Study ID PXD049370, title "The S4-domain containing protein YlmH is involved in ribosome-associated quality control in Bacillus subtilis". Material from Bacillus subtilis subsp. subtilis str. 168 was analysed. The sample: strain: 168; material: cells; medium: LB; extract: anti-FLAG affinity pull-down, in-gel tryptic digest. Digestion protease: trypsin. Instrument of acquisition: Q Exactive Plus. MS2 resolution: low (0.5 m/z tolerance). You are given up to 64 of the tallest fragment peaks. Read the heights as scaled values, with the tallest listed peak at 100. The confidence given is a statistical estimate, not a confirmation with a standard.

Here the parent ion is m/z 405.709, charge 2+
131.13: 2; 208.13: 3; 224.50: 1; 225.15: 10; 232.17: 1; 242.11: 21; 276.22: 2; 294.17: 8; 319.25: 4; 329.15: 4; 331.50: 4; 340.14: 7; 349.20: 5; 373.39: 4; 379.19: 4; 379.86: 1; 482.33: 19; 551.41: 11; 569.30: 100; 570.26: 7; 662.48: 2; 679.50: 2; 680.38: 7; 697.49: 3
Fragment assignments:
225.15	b2-17
232.17	y2
242.11	b2
319.25	y3
329.15	b3
349.20	y6^2+
482.33	y4
551.41	y5-18 or a5
569.30	y5
570.26	y5 iso1
679.50	y6-18
680.38	y6-17
697.49	y6
Call: IQSYSGR 99%
Modifications: none
Formula: C34H55N11O12
Intensity explained: 84%
From protein: HTH-type transcriptional repressor GlcR (glcR, P94591)
Protein positions: 65-71
Organism: Bacillus subtilis
Order not shown by the fragments: G6-R7